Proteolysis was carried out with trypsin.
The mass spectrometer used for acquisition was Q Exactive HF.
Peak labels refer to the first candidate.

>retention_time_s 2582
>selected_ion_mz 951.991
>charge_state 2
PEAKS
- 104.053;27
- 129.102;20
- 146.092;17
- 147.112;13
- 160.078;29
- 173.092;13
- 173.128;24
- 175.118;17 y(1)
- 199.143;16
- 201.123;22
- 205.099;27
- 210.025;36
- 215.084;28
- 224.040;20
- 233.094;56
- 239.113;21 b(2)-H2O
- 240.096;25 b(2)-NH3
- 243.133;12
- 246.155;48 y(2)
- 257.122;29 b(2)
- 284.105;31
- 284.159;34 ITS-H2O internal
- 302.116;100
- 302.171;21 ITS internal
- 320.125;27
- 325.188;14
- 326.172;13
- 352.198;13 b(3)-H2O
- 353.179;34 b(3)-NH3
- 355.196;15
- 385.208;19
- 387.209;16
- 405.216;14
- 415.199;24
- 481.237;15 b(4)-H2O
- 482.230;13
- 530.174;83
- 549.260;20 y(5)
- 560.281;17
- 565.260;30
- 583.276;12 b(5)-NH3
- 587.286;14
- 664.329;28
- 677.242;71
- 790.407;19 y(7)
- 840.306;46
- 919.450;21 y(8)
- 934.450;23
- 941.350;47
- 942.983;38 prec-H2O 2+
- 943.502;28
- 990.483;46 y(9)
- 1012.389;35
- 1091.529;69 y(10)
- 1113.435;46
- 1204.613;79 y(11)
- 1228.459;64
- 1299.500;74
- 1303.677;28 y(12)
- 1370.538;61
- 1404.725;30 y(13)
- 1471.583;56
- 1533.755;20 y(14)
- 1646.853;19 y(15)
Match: QQLETVLTAEQITSDAR (high)
Elemental formula: C79H135N23O31
Bonds covered: 12 of 16
Neutral mass: 1901.967 Da